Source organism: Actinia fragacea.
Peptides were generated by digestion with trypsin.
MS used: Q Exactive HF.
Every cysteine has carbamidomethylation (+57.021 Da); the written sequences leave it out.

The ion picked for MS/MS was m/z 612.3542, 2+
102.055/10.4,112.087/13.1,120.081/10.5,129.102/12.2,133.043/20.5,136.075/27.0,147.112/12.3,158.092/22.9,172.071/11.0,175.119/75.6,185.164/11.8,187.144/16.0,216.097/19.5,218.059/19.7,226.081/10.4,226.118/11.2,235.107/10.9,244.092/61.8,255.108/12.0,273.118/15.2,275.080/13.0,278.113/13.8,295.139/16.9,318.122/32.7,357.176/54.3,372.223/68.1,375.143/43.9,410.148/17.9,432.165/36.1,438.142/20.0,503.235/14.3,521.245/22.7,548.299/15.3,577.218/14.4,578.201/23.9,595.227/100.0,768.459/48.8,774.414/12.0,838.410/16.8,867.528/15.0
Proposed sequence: NEIVPVSIPQK
P(correct): 99%
Elemental formula: C55H94N14O17
Mass error: +1.4 ppm
Intensity explained: 31%
Backbone bonds with an ion: 5 of 10
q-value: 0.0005
Source protein: acetyl-CoA C-acetyltransferase (LOC116304251, A0A6P8IS66)
Precursor neutral mass: 1222.694 Da
What each peak is:
372.223  y3
244.092  b2
357.176  b3
768.459  y7
216.097  a2
867.528  y8
147.112  y1
129.102  y1-H2O
226.081  b2-H2O
102.055  imm. E